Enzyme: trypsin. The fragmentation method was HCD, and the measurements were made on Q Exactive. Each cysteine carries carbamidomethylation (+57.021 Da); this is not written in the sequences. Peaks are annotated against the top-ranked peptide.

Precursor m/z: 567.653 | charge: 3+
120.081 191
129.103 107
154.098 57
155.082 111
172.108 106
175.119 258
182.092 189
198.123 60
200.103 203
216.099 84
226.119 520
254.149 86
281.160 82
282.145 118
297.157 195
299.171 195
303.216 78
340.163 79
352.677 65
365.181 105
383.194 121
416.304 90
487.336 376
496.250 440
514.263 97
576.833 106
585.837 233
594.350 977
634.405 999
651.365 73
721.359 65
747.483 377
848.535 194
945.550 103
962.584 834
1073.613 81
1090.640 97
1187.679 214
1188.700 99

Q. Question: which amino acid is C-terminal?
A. It is arginine (R).

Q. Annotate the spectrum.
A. 634.405: y(5); 594.350: y(10) 2+; 962.584: y(8); 226.119: internal-PQ; 496.250: b(5)-H2O; 747.483: y(6); 487.336: y(4); 175.119: y(1); 585.837: y(10)-NH3 2+; 1187.679: y(10); 200.103: b(2); 299.171: b(3); 848.535: y(7); 120.081: imm(F); 182.092: b(2)-H2O; 383.194: b(4)-NH3; 282.145: b(3)-NH3; 172.108: a(2); 945.550: y(8)-NH3; 514.263: b(5); 1090.640: y(9); 416.304: y(3); 216.099: internal-TN; 281.160: b(3)-H2O; 1073.613: y(9)-NH3; 340.163: internal-NPQ; 303.216: y(2); 651.365: y(11) 2+; 721.359: b(7)-H2O; 198.123: internal-PQ-CO

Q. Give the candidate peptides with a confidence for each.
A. QAVTNPQNTLFAIKR (prob. 99%)